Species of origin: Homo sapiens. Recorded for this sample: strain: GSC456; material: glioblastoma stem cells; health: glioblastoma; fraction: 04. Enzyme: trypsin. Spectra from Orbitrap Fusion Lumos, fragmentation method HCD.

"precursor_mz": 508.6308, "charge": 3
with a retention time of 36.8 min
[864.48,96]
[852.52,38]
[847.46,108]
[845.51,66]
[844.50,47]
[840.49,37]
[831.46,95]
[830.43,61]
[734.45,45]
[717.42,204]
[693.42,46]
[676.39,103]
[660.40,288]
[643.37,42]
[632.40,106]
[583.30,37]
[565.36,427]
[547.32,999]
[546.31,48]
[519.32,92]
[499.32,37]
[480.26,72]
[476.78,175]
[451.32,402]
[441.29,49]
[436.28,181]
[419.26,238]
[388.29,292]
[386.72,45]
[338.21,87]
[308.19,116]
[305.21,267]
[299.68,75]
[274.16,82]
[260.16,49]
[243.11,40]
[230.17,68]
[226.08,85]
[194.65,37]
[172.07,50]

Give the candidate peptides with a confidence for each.
[TMTpro]-NQIGNQNK[TMTpro]
Match confidence: 99%
Alternatives: none

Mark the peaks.
b2+ (547.32); y2+ (565.36); y1+ (451.32); b3+ (660.40); intact tag (305.21); b1+ (419.26); b4+ (717.42); y5-NH3+ (847.46); a3+ (632.40); y3-NH3+ (676.39); y5+ (864.48); b5+ (831.46); a2+ (519.32); int(GN) (172.07); y3+ (693.42); b3-NH3+ (643.37); int(NQ) (243.11)

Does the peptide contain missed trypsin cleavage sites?
There are none.

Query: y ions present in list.
y1, y2, y3 and y5.